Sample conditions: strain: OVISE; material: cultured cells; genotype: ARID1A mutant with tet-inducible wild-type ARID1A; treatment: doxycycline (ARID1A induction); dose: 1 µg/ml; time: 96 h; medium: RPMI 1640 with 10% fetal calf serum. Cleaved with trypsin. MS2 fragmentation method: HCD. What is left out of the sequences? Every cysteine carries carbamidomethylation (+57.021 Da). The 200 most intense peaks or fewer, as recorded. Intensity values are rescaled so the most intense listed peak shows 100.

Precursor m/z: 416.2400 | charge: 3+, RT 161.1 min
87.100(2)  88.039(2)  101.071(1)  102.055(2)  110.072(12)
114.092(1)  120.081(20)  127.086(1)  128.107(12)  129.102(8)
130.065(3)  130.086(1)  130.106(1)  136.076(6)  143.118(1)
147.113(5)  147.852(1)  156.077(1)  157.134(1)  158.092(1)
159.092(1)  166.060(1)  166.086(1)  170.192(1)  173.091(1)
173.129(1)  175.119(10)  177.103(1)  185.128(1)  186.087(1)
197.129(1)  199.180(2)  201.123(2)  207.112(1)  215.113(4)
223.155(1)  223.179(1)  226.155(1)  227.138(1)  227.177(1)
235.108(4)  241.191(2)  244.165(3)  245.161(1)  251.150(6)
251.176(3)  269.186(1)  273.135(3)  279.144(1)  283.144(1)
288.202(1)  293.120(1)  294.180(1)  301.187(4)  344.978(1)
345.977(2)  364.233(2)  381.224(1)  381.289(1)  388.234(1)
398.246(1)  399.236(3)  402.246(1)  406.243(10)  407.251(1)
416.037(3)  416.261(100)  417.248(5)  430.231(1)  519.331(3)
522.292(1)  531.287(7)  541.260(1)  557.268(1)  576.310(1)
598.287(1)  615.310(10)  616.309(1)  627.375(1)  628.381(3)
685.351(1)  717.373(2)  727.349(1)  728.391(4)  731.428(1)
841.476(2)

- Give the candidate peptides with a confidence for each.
  [Acetyl]-ILHLLGQEGPK
Probability correct: 99%

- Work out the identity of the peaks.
  imm. Q = 101.07, imm. E = 102.06, imm. H = 110.07, a(1) = 128.11, y(1)-H2O = 129.10, y(1)-NH3 = 130.09, y(1)-H2O+i = 130.11, y(1) = 147.11, y(2)-H2O = 226.16, y(2)-NH3 = 227.14, a(2) = 241.19, y(2) = 244.17, b(2)-H2O = 251.18, b(2) = 269.19, y(3) = 301.19, internal LHL = 364.23, b(3)-H2O = 388.23, b(3) = 406.24, y(4) = 430.23, b(4) = 519.33, y(5)-NH3 = 541.26, y(6)-NH3 = 598.29, y(6) = 615.31, y(6)+i = 616.31, y(7) = 728.39, y(8) = 841.48

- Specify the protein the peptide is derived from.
  Coatomer subunit gamma-1 (COPG1, Q9Y678), residues 455 to 465.

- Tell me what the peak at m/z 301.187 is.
  The peak at m/z 301.187 is the ion y(3), which here means the last 3 residues (GPK), charge 1+.

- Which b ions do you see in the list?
  b2, b3 and b4.

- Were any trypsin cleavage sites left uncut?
  Zero missed sites.